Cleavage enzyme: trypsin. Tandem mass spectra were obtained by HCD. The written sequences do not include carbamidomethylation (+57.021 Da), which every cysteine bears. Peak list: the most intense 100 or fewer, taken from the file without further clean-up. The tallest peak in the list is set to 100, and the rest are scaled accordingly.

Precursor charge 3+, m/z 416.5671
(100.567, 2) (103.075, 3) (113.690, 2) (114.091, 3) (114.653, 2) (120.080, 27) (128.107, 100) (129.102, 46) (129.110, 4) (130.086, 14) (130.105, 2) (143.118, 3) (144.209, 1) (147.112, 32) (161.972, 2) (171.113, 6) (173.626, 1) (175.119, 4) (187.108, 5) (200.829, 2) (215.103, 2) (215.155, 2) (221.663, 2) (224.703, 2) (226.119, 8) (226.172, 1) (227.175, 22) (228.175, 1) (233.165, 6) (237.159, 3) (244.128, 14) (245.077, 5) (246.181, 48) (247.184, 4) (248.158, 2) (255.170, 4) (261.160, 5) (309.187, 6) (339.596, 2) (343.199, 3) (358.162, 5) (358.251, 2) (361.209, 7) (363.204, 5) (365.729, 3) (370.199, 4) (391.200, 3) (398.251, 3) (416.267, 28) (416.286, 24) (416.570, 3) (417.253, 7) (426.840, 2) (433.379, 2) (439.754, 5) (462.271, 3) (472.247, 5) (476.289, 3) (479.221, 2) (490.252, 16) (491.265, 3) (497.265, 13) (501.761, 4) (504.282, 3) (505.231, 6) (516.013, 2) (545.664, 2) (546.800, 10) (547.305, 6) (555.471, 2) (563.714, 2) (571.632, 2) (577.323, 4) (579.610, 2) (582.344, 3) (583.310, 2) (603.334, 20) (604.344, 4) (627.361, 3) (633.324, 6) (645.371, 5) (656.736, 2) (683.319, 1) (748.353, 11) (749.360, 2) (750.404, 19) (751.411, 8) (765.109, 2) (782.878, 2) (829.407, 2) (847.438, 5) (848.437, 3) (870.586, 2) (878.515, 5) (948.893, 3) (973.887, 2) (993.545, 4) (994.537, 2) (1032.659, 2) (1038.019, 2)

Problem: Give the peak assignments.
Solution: 147.112 y1 +K; 246.181 y2 +V; 361.209 y3 +D; 490.252 y4 +E; 603.334 y5 +L; 750.404 y6 +F; 439.754 y7²⁺ +K; 497.265 y8²⁺ +D; 546.800 y9²⁺ +V; 255.170 b2 +[Acetyl]-LV; 370.199 b3 +D; 645.371 b5 +KF; 501.761 b8²⁺ +LED; 129.102 y1-H2O; 130.086 y1-NH3; 343.199 y3-H2O; 472.247 y4-H2O; 237.159 b2-H2O; 627.361 b5-H2O; 128.107 a1; 227.175 a2; 416.570 p³⁺; 187.108 int. VD-CO; 215.103 int. VD; 233.165 int. FL-CO; 244.128 int. DK; 245.077 int. ED; 261.160 int. FL; 358.162 int. LED; 391.200 int. DKF; 504.282 int. DKFL; 505.231 int. FLED; 120.080 imm(F); 129.110 a1 iso1; 130.105 y1-H2O iso1; 247.184 y2 iso1; 547.305 y9²⁺ iso1; 751.411 y6 iso1

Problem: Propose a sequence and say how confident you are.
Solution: [Acetyl]-LVDKFLEDVK
Probability correct: 99%

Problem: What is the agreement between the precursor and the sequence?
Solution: We calculate m/z 416.5676, so the error is -1.1 ppm.

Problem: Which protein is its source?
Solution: Alpha-1-antitrypsin (SERPINA1, P01009), residues 150 to 159.

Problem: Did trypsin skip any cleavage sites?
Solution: 1 missed: after K4.